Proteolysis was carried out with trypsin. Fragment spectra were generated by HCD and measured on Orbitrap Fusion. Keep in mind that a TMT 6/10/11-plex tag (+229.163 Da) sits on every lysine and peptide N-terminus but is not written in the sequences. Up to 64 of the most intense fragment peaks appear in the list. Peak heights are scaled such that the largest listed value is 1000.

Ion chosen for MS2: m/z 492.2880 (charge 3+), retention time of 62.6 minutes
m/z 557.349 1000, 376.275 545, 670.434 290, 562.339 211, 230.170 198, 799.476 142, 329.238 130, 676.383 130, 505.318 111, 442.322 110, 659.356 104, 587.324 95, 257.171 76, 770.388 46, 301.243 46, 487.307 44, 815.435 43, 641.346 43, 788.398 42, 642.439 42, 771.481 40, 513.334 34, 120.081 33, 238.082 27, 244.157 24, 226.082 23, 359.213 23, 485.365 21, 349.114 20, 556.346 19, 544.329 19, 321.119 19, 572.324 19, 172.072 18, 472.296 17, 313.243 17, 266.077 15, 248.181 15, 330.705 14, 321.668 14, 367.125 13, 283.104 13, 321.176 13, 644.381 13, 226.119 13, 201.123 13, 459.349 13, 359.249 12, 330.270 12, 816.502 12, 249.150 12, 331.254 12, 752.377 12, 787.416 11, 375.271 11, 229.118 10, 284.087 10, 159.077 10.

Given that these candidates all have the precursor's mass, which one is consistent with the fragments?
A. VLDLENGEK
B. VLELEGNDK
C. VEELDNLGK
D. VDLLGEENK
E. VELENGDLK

Selected: A, VLDLENGEK.

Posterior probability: 99%
Fragment ions:
m/z 172.072: int. NG
m/z 201.123: int. LD-CO
m/z 229.118: int. LD
m/z 230.170: cleaved tag
m/z 244.157: y2-H2O^2
m/z 301.243: a1
m/z 329.238: b1
m/z 359.249: y1-NH3
m/z 376.275: y1
m/z 442.322: b2
m/z 487.307: y2-H2O
m/z 505.318: y2
m/z 544.329: y3-H2O
m/z 557.349: b3
m/z 562.339: y3
m/z 642.439: a4
m/z 659.356: y4-NH3
m/z 670.434: b4
m/z 676.383: y4
m/z 771.481: a5
m/z 787.416: y5-H2O
m/z 788.398: y5-NH3
m/z 799.476: b5